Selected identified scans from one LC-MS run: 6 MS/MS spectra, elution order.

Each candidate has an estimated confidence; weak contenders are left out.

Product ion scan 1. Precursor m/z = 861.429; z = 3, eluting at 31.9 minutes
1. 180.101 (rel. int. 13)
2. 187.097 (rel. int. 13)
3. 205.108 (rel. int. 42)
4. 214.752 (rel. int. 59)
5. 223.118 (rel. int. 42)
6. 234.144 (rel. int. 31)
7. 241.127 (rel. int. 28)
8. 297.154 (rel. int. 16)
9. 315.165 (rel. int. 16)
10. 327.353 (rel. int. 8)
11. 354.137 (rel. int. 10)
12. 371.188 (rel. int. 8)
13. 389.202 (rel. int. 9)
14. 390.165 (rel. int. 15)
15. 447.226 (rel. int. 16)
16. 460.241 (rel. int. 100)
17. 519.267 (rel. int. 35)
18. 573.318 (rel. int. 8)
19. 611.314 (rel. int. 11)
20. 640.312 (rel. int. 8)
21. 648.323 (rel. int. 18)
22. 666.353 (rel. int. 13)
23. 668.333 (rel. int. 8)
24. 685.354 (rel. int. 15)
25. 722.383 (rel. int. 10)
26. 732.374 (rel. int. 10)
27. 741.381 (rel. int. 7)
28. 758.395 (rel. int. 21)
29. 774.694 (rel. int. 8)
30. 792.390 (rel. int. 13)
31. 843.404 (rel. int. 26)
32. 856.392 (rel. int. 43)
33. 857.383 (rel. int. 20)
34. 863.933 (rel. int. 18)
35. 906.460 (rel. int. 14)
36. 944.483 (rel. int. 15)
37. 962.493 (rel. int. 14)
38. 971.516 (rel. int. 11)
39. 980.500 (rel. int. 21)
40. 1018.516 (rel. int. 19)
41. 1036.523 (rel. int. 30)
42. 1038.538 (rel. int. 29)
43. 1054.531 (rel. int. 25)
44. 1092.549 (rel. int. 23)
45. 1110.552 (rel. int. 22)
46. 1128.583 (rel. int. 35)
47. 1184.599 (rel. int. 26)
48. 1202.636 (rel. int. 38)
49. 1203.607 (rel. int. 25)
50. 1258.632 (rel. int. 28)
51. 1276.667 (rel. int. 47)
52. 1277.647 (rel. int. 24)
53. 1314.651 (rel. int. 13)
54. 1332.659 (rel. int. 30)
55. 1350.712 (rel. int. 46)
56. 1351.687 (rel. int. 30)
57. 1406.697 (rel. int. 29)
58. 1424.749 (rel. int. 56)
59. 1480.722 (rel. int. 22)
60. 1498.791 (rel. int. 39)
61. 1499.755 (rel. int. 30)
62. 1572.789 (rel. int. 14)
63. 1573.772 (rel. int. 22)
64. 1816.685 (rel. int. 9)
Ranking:
  LM(ox)ELHTDPKEESGKNVNALPESK [90%]
Matched peaks: y2+ at 234.144, b6++ at 371.188, b3+ at 390.165, y4+ at 460.241, y5+ at 573.318, b5+ at 640.312, y7-NH3+ at 741.381, y7+ at 758.395, b7-CH4SO+ at 792.390, b7+ at 856.392, y9+ at 971.516, b20++ at 1110.552

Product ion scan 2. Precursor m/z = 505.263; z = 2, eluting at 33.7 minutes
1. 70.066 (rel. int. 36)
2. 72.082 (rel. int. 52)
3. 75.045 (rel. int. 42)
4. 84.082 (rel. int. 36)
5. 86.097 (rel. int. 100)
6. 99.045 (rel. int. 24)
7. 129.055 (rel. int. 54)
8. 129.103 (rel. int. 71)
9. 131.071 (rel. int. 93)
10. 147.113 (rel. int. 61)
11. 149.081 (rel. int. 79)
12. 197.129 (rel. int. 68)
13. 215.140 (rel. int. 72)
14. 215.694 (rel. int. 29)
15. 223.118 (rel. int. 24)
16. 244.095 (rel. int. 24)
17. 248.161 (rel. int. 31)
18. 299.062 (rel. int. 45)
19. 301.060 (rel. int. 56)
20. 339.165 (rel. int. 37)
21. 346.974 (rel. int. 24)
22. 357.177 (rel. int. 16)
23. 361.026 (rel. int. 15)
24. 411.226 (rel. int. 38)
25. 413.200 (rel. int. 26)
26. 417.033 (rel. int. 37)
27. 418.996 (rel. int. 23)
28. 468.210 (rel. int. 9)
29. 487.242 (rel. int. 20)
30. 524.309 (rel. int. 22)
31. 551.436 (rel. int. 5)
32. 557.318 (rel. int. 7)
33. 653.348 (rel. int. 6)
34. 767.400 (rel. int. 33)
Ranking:
  EINEIYTK [99%]
Matched peaks: K-NH3 immonium at 84.082, L/I immonium at 86.097, y1-H2O+ at 129.103, y1+ at 147.113, a2+ at 215.140, y2+ at 248.161, b3-H2O+ at 339.165, b3+ at 357.177, y3+ at 411.226, b4-H2O+ at 468.210, y4+ at 524.309, y5+ at 653.348, y6+ at 767.400

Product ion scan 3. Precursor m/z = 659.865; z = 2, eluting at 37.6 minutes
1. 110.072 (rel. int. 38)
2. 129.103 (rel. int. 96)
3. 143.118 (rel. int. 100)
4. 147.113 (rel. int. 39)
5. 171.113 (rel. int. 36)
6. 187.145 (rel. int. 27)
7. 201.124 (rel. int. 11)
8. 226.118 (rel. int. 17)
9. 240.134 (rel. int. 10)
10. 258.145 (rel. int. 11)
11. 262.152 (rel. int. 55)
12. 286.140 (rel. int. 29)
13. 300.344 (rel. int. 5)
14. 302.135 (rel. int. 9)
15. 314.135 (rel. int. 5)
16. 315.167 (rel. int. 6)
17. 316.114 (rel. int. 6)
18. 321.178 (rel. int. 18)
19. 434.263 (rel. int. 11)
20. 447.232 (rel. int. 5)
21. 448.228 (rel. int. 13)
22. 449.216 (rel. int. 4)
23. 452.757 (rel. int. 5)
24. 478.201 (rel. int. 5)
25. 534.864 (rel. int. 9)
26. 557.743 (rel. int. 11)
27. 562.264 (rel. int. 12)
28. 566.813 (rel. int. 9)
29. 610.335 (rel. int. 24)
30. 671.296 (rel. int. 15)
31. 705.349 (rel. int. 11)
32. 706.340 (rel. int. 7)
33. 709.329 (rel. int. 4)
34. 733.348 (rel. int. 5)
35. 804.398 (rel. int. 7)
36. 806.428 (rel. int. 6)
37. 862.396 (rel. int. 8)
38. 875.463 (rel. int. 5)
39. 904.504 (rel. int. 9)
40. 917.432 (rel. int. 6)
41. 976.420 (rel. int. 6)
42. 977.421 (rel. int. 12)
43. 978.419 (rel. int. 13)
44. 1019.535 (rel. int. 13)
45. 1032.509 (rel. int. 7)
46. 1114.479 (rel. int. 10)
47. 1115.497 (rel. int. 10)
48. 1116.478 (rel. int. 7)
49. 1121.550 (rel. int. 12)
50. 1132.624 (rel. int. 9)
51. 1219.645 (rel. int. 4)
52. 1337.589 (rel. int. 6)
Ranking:
  VSLDNDKILSSK [99%]
Matched peaks: y1-H2O+ at 129.103, y1+ at 147.113, y3+ at 321.178, y4+ at 434.263, y8++ at 452.757, y10++ at 566.813, y11++ at 610.335, y8+ at 904.504, y9+ at 1019.535, y10+ at 1132.624, y11+ at 1219.645

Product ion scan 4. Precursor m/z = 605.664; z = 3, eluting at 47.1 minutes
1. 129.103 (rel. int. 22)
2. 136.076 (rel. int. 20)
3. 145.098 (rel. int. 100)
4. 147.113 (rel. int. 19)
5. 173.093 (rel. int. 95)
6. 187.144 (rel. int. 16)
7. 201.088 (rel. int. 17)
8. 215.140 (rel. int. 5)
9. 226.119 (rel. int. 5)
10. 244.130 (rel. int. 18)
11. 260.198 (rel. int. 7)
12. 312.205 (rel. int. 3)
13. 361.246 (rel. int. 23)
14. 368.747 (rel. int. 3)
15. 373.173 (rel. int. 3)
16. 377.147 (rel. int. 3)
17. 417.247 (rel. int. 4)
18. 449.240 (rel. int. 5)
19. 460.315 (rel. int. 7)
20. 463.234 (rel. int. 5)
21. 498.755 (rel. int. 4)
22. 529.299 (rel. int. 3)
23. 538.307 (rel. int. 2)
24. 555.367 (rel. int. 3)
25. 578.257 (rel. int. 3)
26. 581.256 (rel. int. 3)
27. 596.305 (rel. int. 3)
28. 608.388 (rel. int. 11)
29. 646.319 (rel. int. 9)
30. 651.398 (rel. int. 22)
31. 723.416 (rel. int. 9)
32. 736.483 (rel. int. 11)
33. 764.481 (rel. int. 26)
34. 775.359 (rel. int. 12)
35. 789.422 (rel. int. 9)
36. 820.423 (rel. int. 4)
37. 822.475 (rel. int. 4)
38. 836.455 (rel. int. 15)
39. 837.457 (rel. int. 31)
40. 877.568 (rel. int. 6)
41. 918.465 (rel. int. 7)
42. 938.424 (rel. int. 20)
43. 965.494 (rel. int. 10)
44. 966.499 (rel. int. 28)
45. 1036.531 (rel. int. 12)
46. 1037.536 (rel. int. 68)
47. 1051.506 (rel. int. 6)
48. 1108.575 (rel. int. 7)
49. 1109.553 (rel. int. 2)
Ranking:
  IRNGPLIIYENDNGVK [99%]
Matched peaks: y1-H2O+ at 129.103, Y immonium at 136.076, y1+ at 147.113, y4+ at 417.247, b5+ at 538.307, y6+ at 646.319, b6+ at 651.398, a7+ at 736.483, b7+ at 764.481, y7+ at 775.359, b8+ at 877.568, y8+ at 938.424, y9+ at 1051.506
Likely co-fragmented peptide: TAAENDFVTLK/2 at m/z 604.81, with b2+ at 173.093, b3+ at 244.130, y2+ at 260.198, y3+ at 361.246, b4+ at 373.173, y4+ at 460.315, y7+ at 836.455, y8+ at 965.494, y9+ at 1036.531

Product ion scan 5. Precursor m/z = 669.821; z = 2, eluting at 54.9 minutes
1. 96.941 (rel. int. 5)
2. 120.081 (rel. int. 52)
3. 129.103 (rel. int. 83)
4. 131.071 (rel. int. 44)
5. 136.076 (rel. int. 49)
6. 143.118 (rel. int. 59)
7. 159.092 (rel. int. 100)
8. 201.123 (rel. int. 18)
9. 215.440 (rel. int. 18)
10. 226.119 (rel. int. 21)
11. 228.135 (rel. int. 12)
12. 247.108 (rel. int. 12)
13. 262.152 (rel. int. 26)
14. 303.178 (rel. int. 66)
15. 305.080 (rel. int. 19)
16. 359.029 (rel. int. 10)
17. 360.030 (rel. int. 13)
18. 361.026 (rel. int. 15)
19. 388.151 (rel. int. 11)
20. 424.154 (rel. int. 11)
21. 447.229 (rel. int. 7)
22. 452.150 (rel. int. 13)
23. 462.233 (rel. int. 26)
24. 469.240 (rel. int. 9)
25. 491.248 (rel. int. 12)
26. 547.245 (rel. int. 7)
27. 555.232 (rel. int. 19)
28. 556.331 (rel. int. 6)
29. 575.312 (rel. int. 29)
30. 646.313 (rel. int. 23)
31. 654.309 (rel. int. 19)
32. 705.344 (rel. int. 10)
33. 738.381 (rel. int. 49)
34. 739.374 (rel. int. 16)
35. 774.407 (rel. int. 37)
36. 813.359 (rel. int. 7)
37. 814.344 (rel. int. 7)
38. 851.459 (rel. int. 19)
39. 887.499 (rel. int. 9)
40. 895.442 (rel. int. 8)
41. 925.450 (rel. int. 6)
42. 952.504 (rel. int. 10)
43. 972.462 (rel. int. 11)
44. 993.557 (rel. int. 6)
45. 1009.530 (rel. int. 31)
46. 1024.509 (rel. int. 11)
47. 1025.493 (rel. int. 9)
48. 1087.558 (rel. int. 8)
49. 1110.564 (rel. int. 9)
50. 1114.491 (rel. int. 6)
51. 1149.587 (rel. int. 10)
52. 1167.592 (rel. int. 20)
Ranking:
  (ac)-M(ox)DFIKVEDQR [99%]
Matched peaks: F immonium at 120.081, y2+ at 303.178, b2+ at 305.080, b3-CH4SO+ at 388.151, a3+ at 424.154, b3+ at 452.150, y4+ at 547.245, y5+ at 646.313, y6+ at 774.407, y7+ at 887.499, b8-CH4SO+ at 972.462, y9+ at 1149.587

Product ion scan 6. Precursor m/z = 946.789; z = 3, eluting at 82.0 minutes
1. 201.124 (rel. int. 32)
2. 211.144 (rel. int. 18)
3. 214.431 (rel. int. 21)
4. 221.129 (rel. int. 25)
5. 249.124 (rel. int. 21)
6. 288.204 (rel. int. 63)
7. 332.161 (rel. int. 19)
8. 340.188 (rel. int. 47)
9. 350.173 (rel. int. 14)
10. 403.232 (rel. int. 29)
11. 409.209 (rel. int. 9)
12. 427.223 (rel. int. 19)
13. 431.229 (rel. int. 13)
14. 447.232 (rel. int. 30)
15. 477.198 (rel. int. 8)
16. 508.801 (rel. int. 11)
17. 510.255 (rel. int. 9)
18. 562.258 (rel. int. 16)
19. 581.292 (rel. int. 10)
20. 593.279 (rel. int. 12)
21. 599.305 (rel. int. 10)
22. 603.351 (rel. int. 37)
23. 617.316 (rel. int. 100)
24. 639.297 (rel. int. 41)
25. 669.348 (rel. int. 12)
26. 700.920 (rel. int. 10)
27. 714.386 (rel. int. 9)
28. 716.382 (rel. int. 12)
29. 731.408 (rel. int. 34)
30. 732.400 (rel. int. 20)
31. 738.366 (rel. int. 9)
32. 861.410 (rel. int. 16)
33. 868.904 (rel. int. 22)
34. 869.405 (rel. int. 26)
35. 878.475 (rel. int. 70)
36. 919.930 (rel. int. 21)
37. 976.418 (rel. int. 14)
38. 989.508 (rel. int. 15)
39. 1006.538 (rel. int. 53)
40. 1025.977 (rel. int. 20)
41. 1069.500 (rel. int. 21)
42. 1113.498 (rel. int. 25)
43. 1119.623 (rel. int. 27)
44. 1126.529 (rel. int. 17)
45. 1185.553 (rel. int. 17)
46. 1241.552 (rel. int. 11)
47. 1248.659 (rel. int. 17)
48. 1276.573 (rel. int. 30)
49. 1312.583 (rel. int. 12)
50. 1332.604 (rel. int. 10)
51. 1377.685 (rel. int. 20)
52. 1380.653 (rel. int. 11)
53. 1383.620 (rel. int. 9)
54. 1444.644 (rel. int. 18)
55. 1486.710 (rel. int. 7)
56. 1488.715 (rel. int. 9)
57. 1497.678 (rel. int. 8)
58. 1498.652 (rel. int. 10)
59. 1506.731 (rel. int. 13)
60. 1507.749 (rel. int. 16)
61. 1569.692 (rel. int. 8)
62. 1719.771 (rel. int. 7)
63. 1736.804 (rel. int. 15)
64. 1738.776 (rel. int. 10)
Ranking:
  DINKNSNDVNAFEEELQFQTVDLR [90%]
Matched peaks: a2+ at 201.124, y2+ at 288.204, y3+ at 403.232, y7-NH3++ at 431.229, int. AFEE at 477.198, b11++ at 593.279, y5+ at 603.351, y6-NH3+ at 714.386, y6+ at 731.408, y7+ at 878.475, y8-NH3+ at 989.508, y8+ at 1006.538, y9+ at 1119.623, b11+ at 1185.553, y10+ at 1248.659, b12+ at 1332.604, y11+ at 1377.685, b13-NH3+ at 1444.644, y12-H2O+ at 1488.715, y12+ at 1506.731, b15+ at 1719.771

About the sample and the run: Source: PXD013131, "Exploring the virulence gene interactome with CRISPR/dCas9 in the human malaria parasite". Sample origin: Plasmodium falciparum 3D7. Conditions of this sample: strain: 3D7. The protein sample was treated with trypsin for digestion. The mass spectrometer used was Q Exactive HF-X, with HCD as the fragmentation method.